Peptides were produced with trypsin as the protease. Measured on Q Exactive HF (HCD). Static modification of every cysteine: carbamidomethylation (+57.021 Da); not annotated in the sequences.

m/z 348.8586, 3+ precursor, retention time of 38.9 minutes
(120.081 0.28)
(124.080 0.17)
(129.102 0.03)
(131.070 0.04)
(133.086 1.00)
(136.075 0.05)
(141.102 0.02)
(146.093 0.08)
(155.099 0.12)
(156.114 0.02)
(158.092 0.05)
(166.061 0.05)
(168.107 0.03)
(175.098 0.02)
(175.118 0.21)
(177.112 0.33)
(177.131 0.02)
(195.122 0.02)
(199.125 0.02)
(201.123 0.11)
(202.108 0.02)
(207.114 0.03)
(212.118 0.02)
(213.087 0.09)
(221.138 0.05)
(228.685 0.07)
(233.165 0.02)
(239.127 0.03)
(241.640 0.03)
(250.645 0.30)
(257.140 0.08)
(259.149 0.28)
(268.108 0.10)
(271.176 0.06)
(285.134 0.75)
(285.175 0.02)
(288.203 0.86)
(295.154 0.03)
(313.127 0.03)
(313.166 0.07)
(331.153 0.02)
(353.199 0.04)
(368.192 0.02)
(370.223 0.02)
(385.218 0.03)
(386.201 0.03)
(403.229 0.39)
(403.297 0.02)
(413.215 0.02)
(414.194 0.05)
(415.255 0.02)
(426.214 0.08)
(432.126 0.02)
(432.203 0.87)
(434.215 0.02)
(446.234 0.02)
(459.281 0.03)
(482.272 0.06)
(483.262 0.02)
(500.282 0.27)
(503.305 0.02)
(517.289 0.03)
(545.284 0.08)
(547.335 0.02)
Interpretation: FHFLPDLR - secure, 99%
Error: -1.2 ppm | Intensity explained: 58% | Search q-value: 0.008 | Neutral mass: 1043.554 Da | Order taken from the database: F1-H2
Peak assignments: imm(F) at 120.08, y1-NH3 at 158.09, y1 at 175.12, internal-PD at 213.09, y4-H2O^2 at 241.64, y4^2 at 250.65, a2 at 257.14, y2-NH3 at 271.18, b2 at 285.13, y2 at 288.20, y3-H2O at 385.22, y3-NH3 at 386.20, y3 at 403.23, b3-H2O at 414.19, b3 at 432.20, y4-H2O at 482.27, y4 at 500.28, a4 at 517.29, b4 at 545.28